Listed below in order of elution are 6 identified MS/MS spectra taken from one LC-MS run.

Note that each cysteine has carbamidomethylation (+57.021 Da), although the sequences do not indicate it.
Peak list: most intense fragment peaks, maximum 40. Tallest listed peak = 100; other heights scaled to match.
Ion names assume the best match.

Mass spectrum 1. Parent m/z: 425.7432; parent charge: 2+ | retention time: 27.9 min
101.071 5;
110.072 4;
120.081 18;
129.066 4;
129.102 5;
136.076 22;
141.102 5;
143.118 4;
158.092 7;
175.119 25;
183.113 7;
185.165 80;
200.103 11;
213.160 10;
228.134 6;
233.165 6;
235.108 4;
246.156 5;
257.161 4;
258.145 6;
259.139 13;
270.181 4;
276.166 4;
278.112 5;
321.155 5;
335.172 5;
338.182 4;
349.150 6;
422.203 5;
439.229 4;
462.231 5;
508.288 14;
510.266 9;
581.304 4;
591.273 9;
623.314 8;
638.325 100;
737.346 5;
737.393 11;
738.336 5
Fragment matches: 175.119 is y1 +R, 276.166 is y2 +T, 439.229 is y3 +Y, 510.266 is y4 +A, 581.304 is y5 +A, 638.325 is y6 +G, 737.393 is y7 +V, 213.160 is b2 +LV, 270.181 is b3 +G, 158.092 is y1-NH3, 259.139 is y2-NH3, 422.203 is y3-NH3, 185.165 is a2, 101.071 is internal-GA-CO, 129.066 is internal-GA, 200.103 is internal-GAA, 228.134 is internal-VGA, 235.108 is internal-AY, 136.076 is immonium Y
Top candidate: LVGAAYTR
Certainty: 99%
Molecular formula: C38H63N11O11
Mass error: +1.2 ppm
Share of listed intensity explained: 71%
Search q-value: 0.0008
Protein's organism: Synechococcus elongatus

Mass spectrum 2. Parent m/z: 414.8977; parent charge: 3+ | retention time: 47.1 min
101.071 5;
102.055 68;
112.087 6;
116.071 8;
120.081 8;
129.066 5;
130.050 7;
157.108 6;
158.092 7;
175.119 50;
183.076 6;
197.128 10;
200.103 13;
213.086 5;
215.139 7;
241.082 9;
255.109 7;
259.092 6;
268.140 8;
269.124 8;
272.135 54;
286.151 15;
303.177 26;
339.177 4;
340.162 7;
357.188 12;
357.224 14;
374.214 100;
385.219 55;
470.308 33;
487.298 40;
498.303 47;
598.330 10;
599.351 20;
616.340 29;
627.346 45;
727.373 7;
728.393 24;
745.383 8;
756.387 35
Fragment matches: 175.119 is y1 +R, 303.177 is y2 +Q, 374.214 is y3 +A, 487.298 is y4 +I, 616.340 is y5 +E, 745.383 is y6 +E, 272.135 is b2 +RD, 385.219 is b3 +L, 498.303 is b4 +L, 627.346 is b5 +E, 756.387 is b6 +E, 157.108 is y1-H2O, 158.092 is y1-NH3, 286.151 is y2-NH3, 357.188 is y3-NH3, 598.330 is y5-H2O, 727.373 is y6-H2O, 255.109 is b2-NH3, 357.224 is a3, 470.308 is a4, 599.351 is a5, 728.393 is a6, 200.103 is internal-AQ, 241.082 is internal-EE-H2O, 259.092 is internal-EE, 101.071 is immonium Q, 102.055 is immonium E, 112.087 is immonium R-NH3
Top candidate: RDLLEEIAQR
Certainty: 99%
Molecular formula: C52H91N17O18
Mass error: -1.2 ppm
Share of listed intensity explained: 90%
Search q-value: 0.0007

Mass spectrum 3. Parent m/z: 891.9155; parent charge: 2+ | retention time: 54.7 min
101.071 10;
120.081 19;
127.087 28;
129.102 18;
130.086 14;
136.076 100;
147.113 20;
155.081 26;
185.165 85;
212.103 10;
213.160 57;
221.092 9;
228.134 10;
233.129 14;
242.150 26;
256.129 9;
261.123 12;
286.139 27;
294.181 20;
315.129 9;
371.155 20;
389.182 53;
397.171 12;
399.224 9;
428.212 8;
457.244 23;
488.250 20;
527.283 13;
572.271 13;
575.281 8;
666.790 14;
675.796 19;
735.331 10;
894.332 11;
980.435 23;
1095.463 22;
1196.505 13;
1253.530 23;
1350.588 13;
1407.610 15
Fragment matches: 147.113 is y1 +K, 294.181 is y2 +F, 457.244 is y3 +Y, 572.271 is y4 +D, 735.331 is y5 +Y, 980.435 is y8 +SGT, 1095.463 is y9 +D, 1196.505 is y10 +T, 1253.530 is y11 +G, 1350.588 is y12 +P, 675.796 is y12++, 1407.610 is y13 +G, 213.160 is b2 +VL, 129.102 is y1-H2O, 130.086 is y1-NH3, 666.790 is y12-H2O++, 185.165 is a2, 127.087 is internal-GP-CO, 155.081 is internal-GP, 212.103 is internal-GPG, 221.092 is internal-YG, 256.129 is internal-PGT, 371.155 is internal-PGTD, 120.081 is immonium F, 136.076 is immonium Y
Top candidate: VLYGPGTDSGTYDYFK
Certainty: 99%
Molecular formula: C83H115N17O27
Mass error: +0.9 ppm
Share of listed intensity explained: 72%
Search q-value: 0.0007
Protein's organism: Synechococcus elongatus

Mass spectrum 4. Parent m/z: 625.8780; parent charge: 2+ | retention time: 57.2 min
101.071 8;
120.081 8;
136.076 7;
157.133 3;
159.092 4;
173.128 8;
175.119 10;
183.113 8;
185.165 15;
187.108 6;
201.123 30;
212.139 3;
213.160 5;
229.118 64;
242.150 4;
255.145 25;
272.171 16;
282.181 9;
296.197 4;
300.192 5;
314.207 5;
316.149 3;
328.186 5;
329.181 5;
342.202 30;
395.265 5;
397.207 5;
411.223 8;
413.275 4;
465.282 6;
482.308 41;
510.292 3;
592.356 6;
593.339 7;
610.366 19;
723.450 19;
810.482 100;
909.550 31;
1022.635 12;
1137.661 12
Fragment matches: 175.119 is y1 +R, 272.171 is y2 +P, 482.308 is y4 +PL, 610.366 is y5 +Q, 723.450 is y6 +I, 810.482 is y7 +S, 909.550 is y8 +V, 1022.635 is y9 +L, 1137.661 is y10 +D, 229.118 is b2 +ID, 342.202 is b3 +L, 255.145 is y2-NH3, 465.282 is y4-NH3, 593.339 is y5-NH3, 510.292 is b5-H2O, 201.123 is a2, 314.207 is a3, 185.165 is internal-LV-CO, 187.108 is internal-VS, 213.160 is internal-LV, 242.150 is internal-IQ, 282.181 is internal-LVS-H2O, 300.192 is internal-LVS, 328.186 is internal-DLV, 329.181 is internal-SIQ, 413.275 is internal-LVSI, 101.071 is immonium Q
Top candidate: IDLVSIQPLPR
Certainty: 99%
Molecular formula: C57H99N15O16
Mass error: +1.6 ppm
Share of listed intensity explained: 88%
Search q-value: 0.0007
Protein's organism: Synechococcus elongatus

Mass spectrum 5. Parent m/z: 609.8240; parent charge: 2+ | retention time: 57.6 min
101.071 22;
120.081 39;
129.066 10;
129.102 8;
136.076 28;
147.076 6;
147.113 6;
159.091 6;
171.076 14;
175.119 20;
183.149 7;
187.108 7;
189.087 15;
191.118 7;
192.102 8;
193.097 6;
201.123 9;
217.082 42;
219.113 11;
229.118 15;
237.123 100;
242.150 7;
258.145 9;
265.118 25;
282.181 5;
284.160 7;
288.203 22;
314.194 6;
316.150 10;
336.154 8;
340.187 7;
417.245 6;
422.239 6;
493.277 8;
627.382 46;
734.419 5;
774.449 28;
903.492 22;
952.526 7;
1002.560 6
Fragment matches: 147.113 is y1 +K, 422.239 is y3 +FQ, 493.277 is y4 +A, 734.419 is y6 +LQ, 952.526 is y8 +AF, 265.118 is b2 +TY, 336.154 is b3 +A, 129.102 is y1-H2O, 258.145 is y2-NH3, 237.123 is a2, 101.071 is immonium Q, 120.081 is immonium F, 136.076 is immonium Y
Top candidate: TYAFLQAFQK isolated at M+2
Certainty: 85%
Competing matches: none of these - 15%
Molecular formula: C59H85N13O15
Share of listed intensity explained: 43%
Protein's organism: Synechococcus elongatus

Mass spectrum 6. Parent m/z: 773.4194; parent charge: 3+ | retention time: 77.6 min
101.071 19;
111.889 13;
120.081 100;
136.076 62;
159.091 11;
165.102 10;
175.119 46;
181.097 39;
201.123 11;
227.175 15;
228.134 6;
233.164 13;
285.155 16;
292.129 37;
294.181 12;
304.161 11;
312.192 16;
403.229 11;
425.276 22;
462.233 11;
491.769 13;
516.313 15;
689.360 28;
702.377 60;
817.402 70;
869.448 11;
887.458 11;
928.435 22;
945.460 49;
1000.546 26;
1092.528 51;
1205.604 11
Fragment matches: 175.119 is y1 +R, 304.161 is y2 +E, 403.229 is y3 +V, 516.313 is y4 +L, 702.377 is y6 +GE, 817.402 is y7 +N[+0.9840], 945.460 is y8 +Q, 1092.528 is y9 +F, 1205.604 is y10 +L, 292.129 is b2 +YQ, 689.360 is b6, 887.458 is b8 +PT, 1000.546 is b9 +L, 928.435 is y8-NH3, 869.448 is b8-H2O, 227.175 is internal-LL, 228.134 is internal-QV, 285.155 is internal-VQG, 294.181 is internal-IPT-H2O, 312.192 is internal-IPT, 425.276 is internal-IPTL, 101.071 is immonium Q, 120.081 is immonium F, 136.076 is immonium Y
Top candidate: YQVQGIPTLLLFQN[+0.9840]GELVER
Certainty: 99%
Molecular formula: C106H168N26O32
Mass error: +2.0 ppm
Share of listed intensity explained: 86%
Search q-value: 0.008

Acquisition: Origin (species): Synechococcus elongatus PCC 7942 = FACHB-805. Experimental condition: strain: PCC 7942; material: isolated thylakoid membranes; genotype: wild type; medium: BG11; treatment: growth light (40 µmol photons m-2 s-1); time: 14 days. Proteolytic enzyme: trypsin. Instrument used: Q Exactive.